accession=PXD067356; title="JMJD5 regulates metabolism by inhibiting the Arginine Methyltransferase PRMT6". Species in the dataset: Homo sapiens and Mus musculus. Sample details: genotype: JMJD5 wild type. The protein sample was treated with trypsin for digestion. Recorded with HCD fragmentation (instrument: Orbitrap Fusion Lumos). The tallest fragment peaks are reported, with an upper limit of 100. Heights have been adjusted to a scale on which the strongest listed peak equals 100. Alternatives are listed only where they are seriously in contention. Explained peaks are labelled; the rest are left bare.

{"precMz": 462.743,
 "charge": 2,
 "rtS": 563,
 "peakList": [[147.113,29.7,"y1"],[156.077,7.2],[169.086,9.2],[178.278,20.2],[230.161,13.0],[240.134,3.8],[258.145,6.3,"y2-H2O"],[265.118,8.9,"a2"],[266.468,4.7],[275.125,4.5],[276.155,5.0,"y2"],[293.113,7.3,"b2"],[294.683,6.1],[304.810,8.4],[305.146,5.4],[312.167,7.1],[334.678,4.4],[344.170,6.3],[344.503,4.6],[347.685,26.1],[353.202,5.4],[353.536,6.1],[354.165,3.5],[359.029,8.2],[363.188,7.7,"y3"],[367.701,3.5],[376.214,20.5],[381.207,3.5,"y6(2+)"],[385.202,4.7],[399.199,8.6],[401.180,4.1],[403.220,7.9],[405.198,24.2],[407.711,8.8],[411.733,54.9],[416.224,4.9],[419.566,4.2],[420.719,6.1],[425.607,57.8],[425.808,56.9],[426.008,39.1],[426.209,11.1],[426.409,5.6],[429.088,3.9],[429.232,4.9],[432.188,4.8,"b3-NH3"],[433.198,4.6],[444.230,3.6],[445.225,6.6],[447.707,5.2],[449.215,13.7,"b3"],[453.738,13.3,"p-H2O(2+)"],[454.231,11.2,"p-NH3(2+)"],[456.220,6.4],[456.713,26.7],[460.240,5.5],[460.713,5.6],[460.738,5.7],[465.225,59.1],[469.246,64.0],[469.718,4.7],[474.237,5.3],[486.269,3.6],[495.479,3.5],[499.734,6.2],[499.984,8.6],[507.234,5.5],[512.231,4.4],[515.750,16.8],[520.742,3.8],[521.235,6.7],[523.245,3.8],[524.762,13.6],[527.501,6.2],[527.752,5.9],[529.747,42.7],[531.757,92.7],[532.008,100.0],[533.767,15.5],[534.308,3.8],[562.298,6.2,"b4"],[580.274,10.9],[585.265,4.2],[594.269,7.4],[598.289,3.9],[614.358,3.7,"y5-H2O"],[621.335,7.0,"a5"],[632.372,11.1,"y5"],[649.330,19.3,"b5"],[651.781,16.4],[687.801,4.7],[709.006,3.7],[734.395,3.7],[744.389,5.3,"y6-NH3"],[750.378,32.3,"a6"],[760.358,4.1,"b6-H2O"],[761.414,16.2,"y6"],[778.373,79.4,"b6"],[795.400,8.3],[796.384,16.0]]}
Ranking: {"YERISEK": "99%"}
Modified residues: none
Molecular formula: C40H65N11O14
Share of listed intensity explained: 21%
Bonds covered: 6 of 6
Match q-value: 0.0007
Measured neutral mass: 923.471 Da
Order not shown by the fragments: none